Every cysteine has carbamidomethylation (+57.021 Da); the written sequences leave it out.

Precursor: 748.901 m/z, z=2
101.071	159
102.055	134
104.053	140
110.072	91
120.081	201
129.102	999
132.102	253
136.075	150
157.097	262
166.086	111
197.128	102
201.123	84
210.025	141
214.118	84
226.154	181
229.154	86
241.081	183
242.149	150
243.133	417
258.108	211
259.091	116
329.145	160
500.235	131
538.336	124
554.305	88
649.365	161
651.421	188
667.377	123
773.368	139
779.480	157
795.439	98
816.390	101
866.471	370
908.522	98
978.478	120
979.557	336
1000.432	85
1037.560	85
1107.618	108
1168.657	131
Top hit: GVGDPKIGAAIQEEL (prob. 0.99)
PTMs: none
Theoretical neutral mass: 1495.7882 Da
Share of listed intensity explained: 71%
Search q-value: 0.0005
Organism: Homo sapiens
Neutral mass: 1495.787 Da
Labelled peaks:
101.071	159 = immonium Q
102.055	134 = immonium E
104.053	140 = n/a
110.072	91 = n/a
120.081	201 = n/a
129.102	999 = a2
132.102	253 = y1
136.075	150 = n/a
157.097	262 = b2
166.086	111 = n/a
197.128	102 = n/a
201.123	84 = n/a
210.025	141 = n/a
214.118	84 = b3
226.154	181 = int PK
229.154	86 = n/a
241.081	183 = int EE-H2O
242.149	150 = int IQ
243.133	417 = y2-H2O
258.108	211 = int QE
259.091	116 = int EE
329.145	160 = b4
500.235	131 = y4-H2O
538.336	124 = int PKIGAA
554.305	88 = b12++
649.365	161 = b7-H2O
651.421	188 = n/a
667.377	123 = b7
773.368	139 = n/a
779.480	157 = n/a
795.439	98 = b9
816.390	101 = n/a
866.471	370 = b10
908.522	98 = n/a
978.478	120 = n/a
979.557	336 = b11
1000.432	85 = n/a
1037.560	85 = n/a
1107.618	108 = b12
1168.657	131 = y11

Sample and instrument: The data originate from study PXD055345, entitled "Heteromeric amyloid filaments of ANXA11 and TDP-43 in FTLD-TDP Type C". The material is from Homo sapiens. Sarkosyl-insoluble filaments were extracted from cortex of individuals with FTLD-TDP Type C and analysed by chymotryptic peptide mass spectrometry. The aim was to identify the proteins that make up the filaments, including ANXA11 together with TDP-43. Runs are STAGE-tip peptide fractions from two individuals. Digestion protease: chymotrypsin. Spectra were recorded on Q Exactive Plus using HCD fragmentation.